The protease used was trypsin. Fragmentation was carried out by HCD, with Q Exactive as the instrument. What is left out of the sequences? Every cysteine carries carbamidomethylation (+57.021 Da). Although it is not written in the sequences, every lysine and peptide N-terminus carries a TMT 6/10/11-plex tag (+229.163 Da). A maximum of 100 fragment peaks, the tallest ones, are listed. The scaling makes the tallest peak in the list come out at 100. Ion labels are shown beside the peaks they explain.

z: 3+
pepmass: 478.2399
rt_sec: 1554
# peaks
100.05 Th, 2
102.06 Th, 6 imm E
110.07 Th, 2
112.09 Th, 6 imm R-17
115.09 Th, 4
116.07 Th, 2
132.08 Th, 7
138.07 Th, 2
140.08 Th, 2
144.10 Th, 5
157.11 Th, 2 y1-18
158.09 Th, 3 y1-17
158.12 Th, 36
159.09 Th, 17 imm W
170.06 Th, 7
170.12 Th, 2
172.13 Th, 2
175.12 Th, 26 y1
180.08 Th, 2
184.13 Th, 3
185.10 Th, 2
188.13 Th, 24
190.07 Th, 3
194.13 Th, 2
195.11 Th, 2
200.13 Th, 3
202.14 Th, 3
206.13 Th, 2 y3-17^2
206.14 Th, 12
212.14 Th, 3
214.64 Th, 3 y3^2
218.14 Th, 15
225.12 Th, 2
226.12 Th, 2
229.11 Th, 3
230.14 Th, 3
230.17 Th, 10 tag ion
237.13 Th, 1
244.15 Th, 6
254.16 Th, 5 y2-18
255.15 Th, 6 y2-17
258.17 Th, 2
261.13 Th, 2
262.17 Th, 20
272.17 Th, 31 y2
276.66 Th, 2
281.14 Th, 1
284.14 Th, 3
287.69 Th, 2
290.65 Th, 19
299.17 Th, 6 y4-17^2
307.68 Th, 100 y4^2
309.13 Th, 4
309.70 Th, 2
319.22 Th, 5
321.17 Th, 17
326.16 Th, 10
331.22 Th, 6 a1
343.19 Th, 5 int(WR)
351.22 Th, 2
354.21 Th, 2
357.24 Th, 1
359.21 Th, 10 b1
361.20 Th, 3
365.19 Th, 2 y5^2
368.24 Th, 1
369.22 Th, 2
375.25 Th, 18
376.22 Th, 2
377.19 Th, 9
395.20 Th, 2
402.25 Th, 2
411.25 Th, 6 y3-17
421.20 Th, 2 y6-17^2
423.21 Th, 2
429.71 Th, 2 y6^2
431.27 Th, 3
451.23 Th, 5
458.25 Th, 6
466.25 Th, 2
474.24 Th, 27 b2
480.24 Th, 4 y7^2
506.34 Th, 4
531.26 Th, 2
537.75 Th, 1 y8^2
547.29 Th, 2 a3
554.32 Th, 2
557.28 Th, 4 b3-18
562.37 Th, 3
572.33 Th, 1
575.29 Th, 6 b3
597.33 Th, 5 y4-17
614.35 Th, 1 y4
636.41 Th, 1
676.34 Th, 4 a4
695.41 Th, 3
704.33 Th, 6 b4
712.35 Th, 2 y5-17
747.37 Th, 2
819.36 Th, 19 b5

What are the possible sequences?
#1 EDTEDWRPR	0.99

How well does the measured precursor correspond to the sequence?
Theory gives m/z 478.2388; the error is then +2.3 ppm.

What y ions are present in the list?
y1, y2, y3, y4, y5, y6, y7 and y8.

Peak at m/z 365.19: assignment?
At m/z 365.19 the ion is y5^2, which denotes the last 5 residues (DWRPR), charge 2+.